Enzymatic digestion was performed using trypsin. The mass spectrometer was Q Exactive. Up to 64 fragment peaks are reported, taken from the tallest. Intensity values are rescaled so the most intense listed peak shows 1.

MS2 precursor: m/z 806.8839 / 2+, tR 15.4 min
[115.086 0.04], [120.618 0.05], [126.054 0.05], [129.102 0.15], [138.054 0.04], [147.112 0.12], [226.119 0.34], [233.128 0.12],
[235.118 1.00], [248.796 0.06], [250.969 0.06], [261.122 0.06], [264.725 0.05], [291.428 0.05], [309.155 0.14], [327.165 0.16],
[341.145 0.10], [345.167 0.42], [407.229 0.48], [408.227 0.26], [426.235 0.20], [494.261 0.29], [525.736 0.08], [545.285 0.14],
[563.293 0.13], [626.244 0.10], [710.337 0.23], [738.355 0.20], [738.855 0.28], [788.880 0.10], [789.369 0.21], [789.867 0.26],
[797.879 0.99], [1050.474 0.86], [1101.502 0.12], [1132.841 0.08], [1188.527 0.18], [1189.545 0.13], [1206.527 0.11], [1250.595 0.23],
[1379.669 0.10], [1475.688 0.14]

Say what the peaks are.
147.11 y1 +K, 407.23 y3 +PY, 494.26 y4 +S, 710.34 y6 +SE, 1050.47 y9 +PQD, 525.74 y9^2, 1250.60 y11 +TV, 1475.69 y13 +PQ, 738.36 y13^2, 235.12 b2 +HP, 563.29 b5 +QTV, 1206.53 b11, 129.10 y1-H2O, 345.17 b3-H2O, 545.29 b5-H2O, 1101.50 b10-H2O, 1188.53 b11-H2O, 797.88 p-H2O^2, 226.12 int PQ, 233.13 int PY-CO, 261.12 int PY, 309.16 int PQT-H2O, 327.17 int PQT, 341.15 int PQD, 426.24 int PQTV, 738.86 y13^2 13C

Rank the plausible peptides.
HPQTVPQDSESPYK, 0.99

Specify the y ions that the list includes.
y1, y3, y4, y6, y9, y11 and y13.